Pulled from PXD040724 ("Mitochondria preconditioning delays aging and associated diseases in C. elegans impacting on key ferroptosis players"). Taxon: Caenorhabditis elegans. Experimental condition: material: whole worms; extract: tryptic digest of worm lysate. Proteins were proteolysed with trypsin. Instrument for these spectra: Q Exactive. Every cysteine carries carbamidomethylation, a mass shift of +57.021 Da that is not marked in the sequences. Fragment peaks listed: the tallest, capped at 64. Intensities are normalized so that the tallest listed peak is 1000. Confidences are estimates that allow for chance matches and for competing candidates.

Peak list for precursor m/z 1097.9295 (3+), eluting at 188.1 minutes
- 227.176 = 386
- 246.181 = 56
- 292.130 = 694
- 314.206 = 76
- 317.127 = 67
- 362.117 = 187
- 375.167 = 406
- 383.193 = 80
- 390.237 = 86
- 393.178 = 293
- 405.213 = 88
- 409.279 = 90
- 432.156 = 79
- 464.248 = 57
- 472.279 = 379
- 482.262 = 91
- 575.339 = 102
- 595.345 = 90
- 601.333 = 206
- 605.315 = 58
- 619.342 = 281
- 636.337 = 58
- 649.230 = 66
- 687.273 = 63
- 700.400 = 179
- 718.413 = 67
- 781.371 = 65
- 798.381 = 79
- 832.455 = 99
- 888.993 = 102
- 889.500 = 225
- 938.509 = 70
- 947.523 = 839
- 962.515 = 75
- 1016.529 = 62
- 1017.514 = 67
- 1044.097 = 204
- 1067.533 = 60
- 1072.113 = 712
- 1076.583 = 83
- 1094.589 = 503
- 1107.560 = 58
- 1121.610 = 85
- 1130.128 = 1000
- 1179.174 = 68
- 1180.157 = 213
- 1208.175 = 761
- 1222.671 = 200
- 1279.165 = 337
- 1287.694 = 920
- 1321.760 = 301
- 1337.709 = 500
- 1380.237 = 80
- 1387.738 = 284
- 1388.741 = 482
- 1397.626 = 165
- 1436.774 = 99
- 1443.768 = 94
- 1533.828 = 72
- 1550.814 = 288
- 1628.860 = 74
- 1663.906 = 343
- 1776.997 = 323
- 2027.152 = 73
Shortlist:
1. LIYQTVCGVN[Deamidated]GPLVILNDVKFPQFSEIVK, 90%
Share of listed intensity explained: 61%
Observed mass: 3290.767 Da
Order not shown by the fragments: C7-G8, V9-N10, G11-V14, P22-F24, S25-I27, V28-K29
Peak identities:
227.176  b2
246.181  y2
292.130  internal-YQ
317.127  internal-VCG
375.167  internal-YQT-H2O
383.193  internal-N[Deamidated]GPL
390.237  b3
393.178  internal-YQT
405.213  internal-IYQ
432.156  internal-CGVN[Deamidated]
575.339  y5
601.333  b5-H2O
619.342  b5
700.400  b6-H2O
718.413  b6
832.455  y14++
888.993  y15++
947.523  y8
1016.529  b9-H2O
1017.514  b9-NH3
1072.113  y19++
1076.583  y9-H2O
1094.589  y9
1179.174  y21++
1222.671  y10
1279.165  y23-NH3++
1287.694  y23++
1321.760  y11
1387.738  y25++
1436.774  y12
1550.814  y13
1628.860  b15
1663.906  y14
1776.997  y15